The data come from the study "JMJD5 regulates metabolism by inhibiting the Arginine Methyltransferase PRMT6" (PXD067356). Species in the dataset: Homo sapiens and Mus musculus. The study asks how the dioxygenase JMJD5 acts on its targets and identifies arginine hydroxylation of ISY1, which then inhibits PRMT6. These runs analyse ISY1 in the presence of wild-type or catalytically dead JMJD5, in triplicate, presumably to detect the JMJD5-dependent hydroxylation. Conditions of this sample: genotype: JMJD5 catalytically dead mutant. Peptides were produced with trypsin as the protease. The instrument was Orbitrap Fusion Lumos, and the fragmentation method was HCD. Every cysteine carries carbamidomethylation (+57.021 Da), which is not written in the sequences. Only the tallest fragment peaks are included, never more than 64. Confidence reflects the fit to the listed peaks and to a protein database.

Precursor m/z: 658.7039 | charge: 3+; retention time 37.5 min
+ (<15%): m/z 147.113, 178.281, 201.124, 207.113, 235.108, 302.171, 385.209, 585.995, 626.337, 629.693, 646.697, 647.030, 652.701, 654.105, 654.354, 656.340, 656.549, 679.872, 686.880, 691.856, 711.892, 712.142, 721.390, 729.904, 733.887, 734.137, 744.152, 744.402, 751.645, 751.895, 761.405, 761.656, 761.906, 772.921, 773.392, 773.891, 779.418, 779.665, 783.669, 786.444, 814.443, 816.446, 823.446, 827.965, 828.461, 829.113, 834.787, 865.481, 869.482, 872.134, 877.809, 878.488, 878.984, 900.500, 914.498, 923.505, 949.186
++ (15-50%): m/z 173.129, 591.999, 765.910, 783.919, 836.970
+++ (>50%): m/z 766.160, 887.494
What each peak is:
y15(2+) 887.494
a2 173.129
y14(2+) 836.970
y15(3+) 591.999
b15(2+) 878.984
precursor-H2O(3+) 652.701
b2 201.124
y12(2+) 729.904
y13(2+) 786.444
b16(2+) 914.498
y15-H2O(2+) 878.488
y1 147.113
y16(3+) 629.693
b4-H2O 385.209
y14-NH3(2+) 828.461
y14-H2O(2+) 827.965
b3 302.171
y7-NH3 814.443
y12-NH3(2+) 721.390
Ranking:
* SLTTITELQRRIQESAK - 0.90
Theoretical neutral mass: 1973.0906 Da
Error: -0.3 ppm
Explained intensity: 46%
Residues the ladder does not order: T6-S15